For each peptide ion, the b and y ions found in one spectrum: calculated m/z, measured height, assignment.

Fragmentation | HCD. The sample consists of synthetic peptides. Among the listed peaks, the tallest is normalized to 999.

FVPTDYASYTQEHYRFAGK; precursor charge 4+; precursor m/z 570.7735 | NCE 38
{147.11, 787} y1
{204.13, 350} y2
{247.14, 437} b2
{275.17, 225} y3
{422.24, 287} y4
{439.74, 337} y7^2
{504.26, 425} y8^2
{560.27, 300} b5
{568.29, 262} y9^2
{578.34, 400} y5
{618.81, 949} y10^2
{700.34, 362} y11^2
{741.40, 974} y6
{743.86, 699} y12^2
{779.38, 425} y13^2
{860.91, 362} y14^2
{878.46, 999} y7
{918.42, 337} y15^2
{968.94, 275} y16^2
{1007.51, 724} y8
{1135.56, 337} y9
{1236.61, 512} y10
{1399.68, 125} y11
{1486.71, 137} y12
{1557.74, 125} y13

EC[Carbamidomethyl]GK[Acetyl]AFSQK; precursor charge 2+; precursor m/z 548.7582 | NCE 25
{147.11, 150} y1
{275.17, 90} y2
{290.08, 150} b2
{362.20, 569} y3
{375.71, 30} y6^2
{404.22, 110} y7^2
{484.24, 180} y8^2
{509.27, 509} y4
{517.21, 10} b4
{580.31, 999} y5
{588.24, 20} b5
{735.31, 10} b6
{750.41, 130} y6
{807.44, 669} y7
{967.47, 10} y8

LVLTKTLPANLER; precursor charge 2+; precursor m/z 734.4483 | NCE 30
{175.12, 190} y1
{213.16, 470} b2
{326.24, 130} b3
{427.29, 180} b4
{521.31, 220} y9^2
{555.39, 90} b5
{571.83, 140} y10^2
{628.37, 250} y11^2
{656.43, 110} b6
{677.91, 60} y12^2
{699.38, 909} y6
{769.52, 100} b7
{812.46, 350} y7
{913.51, 999} y8
{1041.61, 300} y9
{1142.65, 370} y10
{1255.74, 120} y11